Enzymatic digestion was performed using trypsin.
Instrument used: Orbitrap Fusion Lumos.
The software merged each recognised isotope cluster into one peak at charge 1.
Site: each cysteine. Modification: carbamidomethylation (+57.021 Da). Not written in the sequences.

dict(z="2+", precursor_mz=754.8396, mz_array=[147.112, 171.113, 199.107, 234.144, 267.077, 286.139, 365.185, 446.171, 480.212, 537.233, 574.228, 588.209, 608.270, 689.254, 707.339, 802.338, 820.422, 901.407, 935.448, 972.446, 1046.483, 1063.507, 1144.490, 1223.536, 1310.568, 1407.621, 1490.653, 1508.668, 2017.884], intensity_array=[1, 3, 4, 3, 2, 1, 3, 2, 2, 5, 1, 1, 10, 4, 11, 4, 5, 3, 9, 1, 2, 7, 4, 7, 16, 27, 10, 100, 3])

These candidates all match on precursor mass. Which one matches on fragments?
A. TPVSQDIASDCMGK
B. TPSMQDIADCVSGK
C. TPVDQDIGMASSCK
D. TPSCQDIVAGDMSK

The peptide is TPSCQDIVAGDMSK (D).

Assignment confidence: 0.99
Labelled peaks: 147.112 (y1), 234.144 (y2), 365.185 (y3), 480.212 (y4), 537.233 (y5), 608.270 (y6), 707.339 (y7), 820.422 (y8), 935.448 (y9), 1063.507 (y10), 1223.536 (y11), 1310.568 (y12), 1407.621 (y13), 199.107 (b2), 286.139 (b3), 446.171 (b4), 574.228 (b5), 689.254 (b6), 802.338 (b7), 901.407 (b8), 972.446 (b9), 1144.490 (b11), 1046.483 (y10-NH3), 171.113 (a2), 1508.668 (parent), 588.209 (internal PSCQD)